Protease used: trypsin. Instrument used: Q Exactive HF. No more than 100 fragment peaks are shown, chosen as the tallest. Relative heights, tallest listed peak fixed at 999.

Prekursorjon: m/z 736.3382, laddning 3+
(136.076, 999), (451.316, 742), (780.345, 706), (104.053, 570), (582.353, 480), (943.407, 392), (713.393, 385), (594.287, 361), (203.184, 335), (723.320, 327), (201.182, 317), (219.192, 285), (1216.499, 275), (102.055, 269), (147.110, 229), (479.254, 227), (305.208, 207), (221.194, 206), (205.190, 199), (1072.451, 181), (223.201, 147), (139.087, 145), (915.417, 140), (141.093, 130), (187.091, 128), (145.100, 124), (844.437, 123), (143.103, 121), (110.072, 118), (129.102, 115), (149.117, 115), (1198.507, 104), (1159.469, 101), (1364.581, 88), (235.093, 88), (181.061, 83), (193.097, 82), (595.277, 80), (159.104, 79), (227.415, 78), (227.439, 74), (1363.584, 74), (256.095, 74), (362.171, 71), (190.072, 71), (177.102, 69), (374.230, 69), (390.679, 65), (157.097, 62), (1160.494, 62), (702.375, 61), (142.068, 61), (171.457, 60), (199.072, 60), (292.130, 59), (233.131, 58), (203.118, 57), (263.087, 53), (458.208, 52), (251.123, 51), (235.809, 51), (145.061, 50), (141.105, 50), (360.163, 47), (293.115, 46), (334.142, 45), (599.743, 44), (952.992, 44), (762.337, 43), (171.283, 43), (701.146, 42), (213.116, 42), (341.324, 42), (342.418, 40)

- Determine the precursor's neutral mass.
  That works out to 2205.993 Da: (m/z − 1.00728) × 3.

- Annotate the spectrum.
  451.32 (y1), 582.35 (y2), 713.39 (y3), 844.44 (y4), 479.25 (b1), 594.29 (b2), 723.32 (b3), 780.35 (b4), 943.41 (b5), 1072.45 (b6), 1159.47 (b7), 1216.50 (b8), 1363.58 (b9), 762.34 (b4-H2O), 1198.51 (b8-H2O), 915.42 (a5), 145.06 (internal SG), 235.09 (internal MM-CO), 263.09 (internal MM), 102.06 (immonium E), 104.05 (immonium M), 136.08 (immonium Y), 305.21 (whole tag), 1364.58 (b9 isotope)

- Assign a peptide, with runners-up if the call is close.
  (+304.21)-C(+71.04)DEGYESGFMMMK(+304.21)
Reliability: 0.90

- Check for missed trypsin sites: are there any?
  It has none.

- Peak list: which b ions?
  b1, b2, b3, b4, b5, b6, b7, b8 and b9.

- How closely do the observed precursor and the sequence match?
  Calc. m/z 736.3416, error -4.6 ppm.